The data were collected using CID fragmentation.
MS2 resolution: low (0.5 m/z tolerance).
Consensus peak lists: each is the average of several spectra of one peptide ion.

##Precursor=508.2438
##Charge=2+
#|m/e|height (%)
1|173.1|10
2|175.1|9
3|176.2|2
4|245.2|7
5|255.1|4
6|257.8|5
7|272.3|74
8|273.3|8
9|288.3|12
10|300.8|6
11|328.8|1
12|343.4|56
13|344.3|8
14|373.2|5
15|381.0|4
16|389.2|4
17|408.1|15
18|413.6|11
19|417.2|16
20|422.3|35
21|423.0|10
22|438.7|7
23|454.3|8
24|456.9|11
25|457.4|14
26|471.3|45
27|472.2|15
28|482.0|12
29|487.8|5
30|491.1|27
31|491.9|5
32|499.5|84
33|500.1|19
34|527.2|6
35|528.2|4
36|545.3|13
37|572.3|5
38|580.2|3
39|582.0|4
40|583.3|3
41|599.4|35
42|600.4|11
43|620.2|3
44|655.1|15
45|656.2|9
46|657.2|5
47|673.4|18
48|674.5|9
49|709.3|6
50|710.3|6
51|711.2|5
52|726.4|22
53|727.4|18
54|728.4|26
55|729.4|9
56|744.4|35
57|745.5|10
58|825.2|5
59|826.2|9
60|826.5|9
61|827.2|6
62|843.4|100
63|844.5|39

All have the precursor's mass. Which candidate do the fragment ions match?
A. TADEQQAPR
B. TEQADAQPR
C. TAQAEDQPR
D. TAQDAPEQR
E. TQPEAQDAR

The peptide is TADEQQAPR (A). The b and y ion matches total 15 for A, 8 for B, 9 for C, 7 for D and 5 for E.

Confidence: 0.99
Marked peaks: y7 at 843.4 | precursor-18^2 at 499.5 | y2 at 272.3 | y3 at 343.4 | y4 at 471.3 | y7 iso1 at 844.5 | y7^2 at 422.3 | b7 at 744.4 | y5 at 599.4 | y6 at 728.4 | b7-18 at 726.4 | b6 at 673.4 | b4 at 417.2 | y4 iso1 at 472.2 | b5 at 545.3 | b3 at 288.3 | y5 iso1 at 600.4 | b2 at 173.1 | b7 iso1 at 745.5 | y6 iso1 at 729.4 | b6 iso1 at 674.5 | y1 at 175.1 | y4-17 at 454.3 | b5-18 at 527.2 | a4 at 389.2